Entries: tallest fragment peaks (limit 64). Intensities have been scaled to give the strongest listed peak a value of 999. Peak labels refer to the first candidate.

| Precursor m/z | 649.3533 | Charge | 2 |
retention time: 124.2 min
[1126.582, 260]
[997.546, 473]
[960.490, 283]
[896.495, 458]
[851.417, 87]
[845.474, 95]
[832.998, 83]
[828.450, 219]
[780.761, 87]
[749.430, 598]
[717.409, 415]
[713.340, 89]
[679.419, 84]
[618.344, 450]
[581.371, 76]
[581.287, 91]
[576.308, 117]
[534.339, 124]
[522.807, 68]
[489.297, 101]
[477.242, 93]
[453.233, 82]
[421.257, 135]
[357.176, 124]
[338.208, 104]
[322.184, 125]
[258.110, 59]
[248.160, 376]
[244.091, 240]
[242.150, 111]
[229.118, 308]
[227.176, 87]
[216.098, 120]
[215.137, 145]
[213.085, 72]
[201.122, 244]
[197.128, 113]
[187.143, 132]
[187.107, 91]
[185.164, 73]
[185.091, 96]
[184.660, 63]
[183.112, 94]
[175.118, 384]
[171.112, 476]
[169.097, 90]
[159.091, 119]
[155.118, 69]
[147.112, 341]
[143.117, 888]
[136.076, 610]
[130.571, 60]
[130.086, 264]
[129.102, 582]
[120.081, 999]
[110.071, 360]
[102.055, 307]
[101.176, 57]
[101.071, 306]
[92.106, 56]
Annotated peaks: 147.112 -> y1, 248.160 -> y2, 489.297 -> y4, 618.344 -> y5, 717.409 -> y6, 845.474 -> y7, 960.490 -> y8, 338.208 -> b3, 453.233 -> b4, 581.287 -> b5, 129.102 -> y1-H2O, 130.086 -> y1-NH3, 828.450 -> y7-NH3, 197.128 -> a2, 357.176 -> LDQ internal, 101.071 -> imm. Q, 102.055 -> imm. E
Candidate peptides:
  [Gln->pyro-Glu]-QLLDQVEQITK | 99%
Precursor error: -0.4 ppm
Intensity explained: 32%
Backbone bonds with an ion: 7 of 10
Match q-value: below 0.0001
Protein: TMED4_9_11 (MEDL_44841, A0A8S3TF10)
Protein's organism: Mytilus edulis
Order not fixed by the main ion series: Q1-L3, Q8-I9

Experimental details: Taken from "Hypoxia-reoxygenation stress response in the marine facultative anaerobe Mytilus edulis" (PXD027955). Species of origin: Mytilus edulis. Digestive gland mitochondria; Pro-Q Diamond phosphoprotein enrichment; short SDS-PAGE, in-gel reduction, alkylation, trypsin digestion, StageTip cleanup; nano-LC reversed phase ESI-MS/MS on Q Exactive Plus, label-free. The sample: material: digestive gland mitochondria; extract: phosphoprotein enrichment; treatment: normoxic control. Digested with trypsin.